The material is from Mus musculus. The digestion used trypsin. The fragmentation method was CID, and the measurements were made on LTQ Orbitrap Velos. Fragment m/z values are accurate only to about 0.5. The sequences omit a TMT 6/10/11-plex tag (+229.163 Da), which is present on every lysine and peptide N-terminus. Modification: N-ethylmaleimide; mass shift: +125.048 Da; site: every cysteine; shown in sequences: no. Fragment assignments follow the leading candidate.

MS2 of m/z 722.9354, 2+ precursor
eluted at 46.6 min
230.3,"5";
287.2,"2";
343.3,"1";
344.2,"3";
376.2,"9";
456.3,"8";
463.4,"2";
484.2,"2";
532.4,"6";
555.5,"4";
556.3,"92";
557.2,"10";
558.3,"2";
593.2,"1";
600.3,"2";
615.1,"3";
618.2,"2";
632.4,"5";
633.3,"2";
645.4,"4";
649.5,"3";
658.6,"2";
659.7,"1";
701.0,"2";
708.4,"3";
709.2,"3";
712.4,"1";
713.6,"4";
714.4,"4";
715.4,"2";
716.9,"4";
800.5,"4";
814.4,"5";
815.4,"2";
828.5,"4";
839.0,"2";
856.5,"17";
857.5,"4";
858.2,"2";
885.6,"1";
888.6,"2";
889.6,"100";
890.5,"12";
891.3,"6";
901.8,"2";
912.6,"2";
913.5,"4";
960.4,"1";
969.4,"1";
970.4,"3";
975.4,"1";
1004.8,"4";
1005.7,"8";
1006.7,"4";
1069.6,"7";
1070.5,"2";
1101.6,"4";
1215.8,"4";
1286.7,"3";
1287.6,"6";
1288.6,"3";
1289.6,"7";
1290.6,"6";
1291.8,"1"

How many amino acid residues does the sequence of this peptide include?
10 residues.

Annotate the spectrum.
m/z 376.2: y1 +K
m/z 532.4: y3 +GV
m/z 645.4: y4 +L
m/z 889.6: y6 +PF
m/z 1101.6: y8 +PD
m/z 287.2: b1 +G
m/z 344.2: b2 +G
m/z 556.3: b4 +PD
m/z 800.5: b6 +PF
m/z 913.5: b7 +L
m/z 970.4: b8 +G
m/z 1069.6: b9 +V
m/z 557.2: b4+i
m/z 890.5: y6+i
m/z 1070.5: b9+i

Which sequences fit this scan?
GGPDPFLGVK
Est. probability: 0.99
Lower-ranked matches: none

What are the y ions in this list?
y1, y3, y4, y6 and y8.

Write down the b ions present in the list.
b1, b2, b4, b6, b7, b8 and b9.

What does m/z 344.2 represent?
The peak at m/z 344.2 is b2: the first 2 residues (GG), charge 1+.